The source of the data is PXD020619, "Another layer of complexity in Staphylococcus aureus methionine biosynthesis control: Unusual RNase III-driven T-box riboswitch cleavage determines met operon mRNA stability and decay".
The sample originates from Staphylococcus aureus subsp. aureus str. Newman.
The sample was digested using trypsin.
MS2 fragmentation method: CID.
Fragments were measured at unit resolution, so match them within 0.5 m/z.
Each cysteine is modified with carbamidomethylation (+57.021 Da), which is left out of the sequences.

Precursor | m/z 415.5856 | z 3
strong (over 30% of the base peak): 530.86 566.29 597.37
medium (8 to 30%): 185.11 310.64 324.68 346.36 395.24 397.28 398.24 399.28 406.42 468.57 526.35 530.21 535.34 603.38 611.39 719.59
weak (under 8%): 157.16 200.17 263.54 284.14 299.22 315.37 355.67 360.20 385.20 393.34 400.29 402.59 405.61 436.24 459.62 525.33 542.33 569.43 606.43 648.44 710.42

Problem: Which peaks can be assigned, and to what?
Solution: 284.14 = y2 +EK(+8.01) | 526.35 = y4 +LE | 597.37 = y5 +A | 299.22 = y5++ | 710.42 = y6 +I | 355.67 = y6++ | 530.86 = y9++ +DK(+8.01)V | 566.29 = y10++ +A | 185.11 = b2 +LA | 436.24 = b4 +DK(+8.01) | 535.34 = b5 +V | 648.44 = b6 +I | 324.68 = b6++ | 719.59 = b7 +A | 360.20 = b7++ | 395.24 = y3-H2O | 157.16 = a2

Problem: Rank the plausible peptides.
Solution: LADK(+8.01)VIALEEK(+8.01)
Assignment confidence: 0.99

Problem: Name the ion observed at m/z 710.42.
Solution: Ion: y6. m/z: 710.42. Corresponds to the last 6 residues (IALEEK), charge 1+.